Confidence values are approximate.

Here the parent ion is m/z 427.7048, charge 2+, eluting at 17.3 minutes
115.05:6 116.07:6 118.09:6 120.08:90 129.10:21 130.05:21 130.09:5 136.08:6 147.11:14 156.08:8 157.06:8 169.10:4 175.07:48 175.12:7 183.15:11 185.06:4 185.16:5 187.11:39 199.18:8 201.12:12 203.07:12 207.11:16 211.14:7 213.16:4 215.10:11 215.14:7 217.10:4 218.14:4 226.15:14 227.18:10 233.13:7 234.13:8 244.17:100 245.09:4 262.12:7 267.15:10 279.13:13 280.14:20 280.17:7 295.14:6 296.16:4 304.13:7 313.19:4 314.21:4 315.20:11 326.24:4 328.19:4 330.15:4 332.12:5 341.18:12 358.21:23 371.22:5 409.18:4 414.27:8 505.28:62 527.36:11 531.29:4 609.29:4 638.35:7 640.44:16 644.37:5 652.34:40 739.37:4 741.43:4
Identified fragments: 147.11 is y1, 244.17 is y2, 358.21 is y3, 505.28 is y4, 652.34 is y5, 739.37 is y6, 203.07 is b2, 129.10 is y1-H2O, 130.09 is y1-NH3, 226.15 is y2-H2O, 341.18 is y3-NH3, 185.06 is b2-H2O, 332.12 is b3-H2O, 175.07 is a2, 262.12 is FN internal, 267.15 is FF-CO internal, 295.14 is FF internal, 409.18 is FFN internal, 120.08 is Imm-F
Leading candidate: DSFFNPK
How sure: almost certain, 99%
Molecular formula: C40H55N9O12
Precursor mass error: -2.3 ppm
Intensity explained: 56%
Cleavages seen: 6 of 6
Protein match: Elongation factor 2 (EFT1, P32324)
Order not shown by the fragments: none

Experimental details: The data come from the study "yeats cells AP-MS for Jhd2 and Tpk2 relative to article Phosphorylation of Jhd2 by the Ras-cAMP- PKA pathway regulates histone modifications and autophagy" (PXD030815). Sample origin: Saccharomyces cerevisiae. Recorded for this sample: material: affinity-purified protein complexes from cell lysate; medium: YPD rich medium; time: grown to OD600 1.0; extract: anti-FLAG or IgG bead affinity purification, on-bead trypsin digest. Digested with trypsin. Acquisition details: instrument Q Exactive HF, fragmentation HCD.